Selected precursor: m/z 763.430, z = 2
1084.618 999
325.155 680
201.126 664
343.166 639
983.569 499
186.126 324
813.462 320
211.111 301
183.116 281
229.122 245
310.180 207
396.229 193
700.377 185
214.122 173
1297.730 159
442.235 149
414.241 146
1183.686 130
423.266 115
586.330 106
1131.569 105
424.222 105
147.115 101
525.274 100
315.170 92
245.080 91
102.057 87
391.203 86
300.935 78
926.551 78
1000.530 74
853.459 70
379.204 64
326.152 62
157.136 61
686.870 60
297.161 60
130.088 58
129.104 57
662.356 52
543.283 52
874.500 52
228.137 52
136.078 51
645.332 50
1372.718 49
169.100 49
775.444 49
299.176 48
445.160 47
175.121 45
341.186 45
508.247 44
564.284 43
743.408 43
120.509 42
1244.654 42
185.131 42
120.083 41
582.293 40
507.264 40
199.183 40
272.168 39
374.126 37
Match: EVNVTGILNYLYK
Est. probability: 99%
Modifications: none; Cleavages seen: 11 of 12; Protein: DNA topoisomerase 4 subunit A (parC, A0A1D2L5Y2); Organism: Brochothrix thermosphacta
Fragment ions:
- 147.12: y1
- 310.18: y2
- 423.27: y3
- 586.33: y4
- 700.38: y5
- 813.46: y6
- 926.55: y7
- 983.57: y8
- 1084.62: y9
- 1183.69: y10
- 1297.73: y11
- 229.12: b2
- 343.17: b3
- 442.24: b4
- 543.28: b5
- 129.10: y1-H2O
- 130.09: y1-NH3
- 211.11: b2-H2O
- 325.16: b3-H2O
- 424.22: b4-H2O
- 525.27: b5-H2O
- 582.29: b6-H2O
- 102.06: a1
- 201.13: a2
- 315.17: a3
- 414.24: a4
- 186.13: int(VN-CO)
- 214.12: int(VN)
- 228.14: int(LN)
- 391.20: int(LNY)
- 136.08: imm(Y)

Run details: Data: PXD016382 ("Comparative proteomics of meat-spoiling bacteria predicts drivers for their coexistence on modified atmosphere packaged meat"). Sample conditions: material: bacterial cells; medium: meat simulation medium; time: exponential growth phase. The digesting enzyme was trypsin. MS/MS on Q Exactive HF-X, fragmentation by HCD.